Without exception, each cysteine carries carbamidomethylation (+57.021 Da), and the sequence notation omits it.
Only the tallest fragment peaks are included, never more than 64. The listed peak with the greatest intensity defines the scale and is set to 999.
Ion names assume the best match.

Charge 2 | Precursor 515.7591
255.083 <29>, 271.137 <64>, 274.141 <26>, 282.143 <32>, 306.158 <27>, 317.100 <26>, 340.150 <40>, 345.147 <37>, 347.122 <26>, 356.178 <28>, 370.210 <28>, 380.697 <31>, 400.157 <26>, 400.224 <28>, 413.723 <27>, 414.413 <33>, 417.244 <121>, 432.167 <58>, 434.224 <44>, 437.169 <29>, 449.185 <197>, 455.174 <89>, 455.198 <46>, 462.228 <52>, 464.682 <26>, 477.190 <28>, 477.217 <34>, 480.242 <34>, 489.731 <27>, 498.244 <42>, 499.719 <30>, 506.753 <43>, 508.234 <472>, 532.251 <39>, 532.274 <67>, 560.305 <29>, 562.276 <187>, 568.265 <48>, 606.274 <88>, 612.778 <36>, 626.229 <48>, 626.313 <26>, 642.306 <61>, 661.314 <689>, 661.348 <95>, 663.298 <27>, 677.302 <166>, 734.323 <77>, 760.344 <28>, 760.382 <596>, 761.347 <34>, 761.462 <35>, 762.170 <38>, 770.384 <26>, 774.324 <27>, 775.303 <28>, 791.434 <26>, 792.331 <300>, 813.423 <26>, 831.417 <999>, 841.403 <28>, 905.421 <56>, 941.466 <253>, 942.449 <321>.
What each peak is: y3+ +LER at 417.24; y4+ +D at 532.27; y5+ +E at 661.31; y6+ +V at 760.38; y6++ at 380.70; y7+ +A at 831.42; y8++ +Q at 480.24; b3+ +AQA at 271.14; b4+ +V at 370.21; y3-NH3+ at 400.22; y8-H2O+ at 941.47; y8-NH3+ at 942.45; precursor-H2O++ at 506.75
Candidate: AQAVEDLER [firm]
Mods: none | Chemical formula: C42H71N13O17 | Theoretical neutral mass: 1029.5091 Da | Mass error: -5.3 ppm | Bonds covered: 6 of 8 | Protein match: DNA ligase (ligA, B8H5Y7) | Order not shown by the fragments: L7-R9

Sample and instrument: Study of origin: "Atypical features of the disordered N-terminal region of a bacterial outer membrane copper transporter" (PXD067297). Biological source: Caulobacter vibrioides NA1000. Cleaved with trypsin. MS/MS acquired on timsTOF Pro.